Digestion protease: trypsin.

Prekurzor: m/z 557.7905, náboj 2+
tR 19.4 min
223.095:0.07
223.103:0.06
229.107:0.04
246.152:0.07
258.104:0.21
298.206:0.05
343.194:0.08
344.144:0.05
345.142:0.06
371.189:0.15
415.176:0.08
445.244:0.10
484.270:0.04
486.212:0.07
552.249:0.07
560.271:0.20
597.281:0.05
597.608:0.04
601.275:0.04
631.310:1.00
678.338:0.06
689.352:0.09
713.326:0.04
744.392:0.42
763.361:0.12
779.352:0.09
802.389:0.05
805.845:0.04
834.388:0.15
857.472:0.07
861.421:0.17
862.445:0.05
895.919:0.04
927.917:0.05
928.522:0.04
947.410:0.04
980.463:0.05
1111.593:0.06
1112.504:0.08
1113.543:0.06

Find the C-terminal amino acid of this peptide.
Arginine (R)

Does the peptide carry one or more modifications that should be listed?
None to report.

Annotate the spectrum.
246.152 → y2
258.104 → b3
298.206 → internal ALI
343.194 → a4
371.189 → b4
445.244 → y4
484.270 → b5
560.271 → y5
631.310 → y6
744.392 → y7
857.472 → y8
928.522 → y9

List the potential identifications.
ADALIADAQAR (99%)

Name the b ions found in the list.
b3, b4 and b5.

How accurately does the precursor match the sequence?
Theoretical m/z 557.7962; mass error -10.2 ppm.